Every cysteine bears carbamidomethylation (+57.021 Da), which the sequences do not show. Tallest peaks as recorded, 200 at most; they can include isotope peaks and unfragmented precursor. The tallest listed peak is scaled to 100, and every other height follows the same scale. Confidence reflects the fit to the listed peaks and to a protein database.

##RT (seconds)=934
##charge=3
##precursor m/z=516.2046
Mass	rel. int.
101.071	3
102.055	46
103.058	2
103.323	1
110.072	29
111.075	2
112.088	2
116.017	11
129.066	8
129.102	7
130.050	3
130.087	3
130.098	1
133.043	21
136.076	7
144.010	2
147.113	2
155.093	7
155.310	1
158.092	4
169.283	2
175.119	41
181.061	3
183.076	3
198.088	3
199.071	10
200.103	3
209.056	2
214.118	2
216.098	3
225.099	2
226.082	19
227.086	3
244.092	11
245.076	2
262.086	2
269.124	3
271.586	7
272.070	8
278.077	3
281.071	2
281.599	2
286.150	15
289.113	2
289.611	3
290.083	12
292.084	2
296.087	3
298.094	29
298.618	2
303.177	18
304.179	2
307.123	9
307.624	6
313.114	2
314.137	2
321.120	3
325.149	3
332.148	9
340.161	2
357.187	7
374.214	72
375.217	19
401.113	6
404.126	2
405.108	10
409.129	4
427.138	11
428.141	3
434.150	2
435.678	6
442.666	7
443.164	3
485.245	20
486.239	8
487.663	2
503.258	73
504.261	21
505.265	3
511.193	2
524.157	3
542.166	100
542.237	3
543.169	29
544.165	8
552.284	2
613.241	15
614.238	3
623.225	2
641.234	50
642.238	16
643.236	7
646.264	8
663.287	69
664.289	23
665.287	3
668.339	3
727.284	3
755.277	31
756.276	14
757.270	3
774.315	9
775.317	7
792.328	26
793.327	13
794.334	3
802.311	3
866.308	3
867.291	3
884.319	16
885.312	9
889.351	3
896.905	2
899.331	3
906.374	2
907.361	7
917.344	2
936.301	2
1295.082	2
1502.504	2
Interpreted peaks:
mz,ion
175.119,y1 +R
303.177,y2 +Q
374.214,y3 +A
503.258,y4 +E
663.287,y5 +C
332.148,y5++
792.328,y6 +E
906.374,y7 +N
298.094,b2 +HC
427.138,b3 +E
542.166,b4 +D
271.586,b4++
641.234,b5 +V
321.120,b5++
755.277,b6 +N
884.319,b7 +E
442.666,b7++
158.092,y1-NH3
286.150,y2-NH3
357.187,y3-NH3
485.245,y4-H2O
646.264,y5-NH3
774.315,y6-H2O
889.351,y7-NH3
409.129,b3-H2O
524.157,b4-H2O
623.225,b5-H2O
866.308,b7-H2O
867.291,b7-NH3
434.150,b7-NH3++
613.241,a5
727.284,a6
200.103,int AQ
214.118,int VN
216.098,int NE-CO
226.082,int NE-H2O
244.092,int NE
245.076,int ED
262.086,int CE-CO
272.070,int CE-H2O
290.083,int CE
404.126,int NEC
405.108,int CED
101.071,immonium Q
102.055,immonium E
110.072,immonium H
112.088,immonium R-NH3
133.043,immonium C(cam)
103.058,immonium E isotope
111.075,immonium H isotope
227.086,int NE-H2O isotope
304.179,y2 isotope
375.217,y3 isotope
428.141,b3 isotope
443.164,b7++ isotope
504.261,y4 isotope
505.265,y4 2nd isotope
543.169,b4 isotope
642.238,b5 isotope
643.236,b5 2nd isotope
664.289,y5 isotope
665.287,y5 2nd isotope
756.276,b6 isotope
775.317,y6-H2O isotope
793.327,y6 isotope
794.334,y6 2nd isotope
Proposed peptide: HCEDVNECEAQR
Assignment confidence: 99%
Lower-ranked matches: none
Modified residues: only the fixed ones
Chemical formula: C58H91N21O25S2
Calculated monoisotopic mass: 1545.5936 Da
Precursor mass error: -1.1 ppm
Intensity explained: 83%
Cleavages seen: 10 of 11
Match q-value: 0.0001
Precursor neutral mass: 1545.592 Da
Residues the ladder does not order: H1-C2

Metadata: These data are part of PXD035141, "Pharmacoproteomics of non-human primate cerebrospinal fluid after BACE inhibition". The sample derives from Macaca mulatta. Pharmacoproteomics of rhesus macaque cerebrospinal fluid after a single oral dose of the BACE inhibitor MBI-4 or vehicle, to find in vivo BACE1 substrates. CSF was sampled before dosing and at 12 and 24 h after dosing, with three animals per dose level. Recorded for this sample: material: cerebrospinal fluid. Enzyme: trypsin. Run on Q Exactive, fragmented with HCD.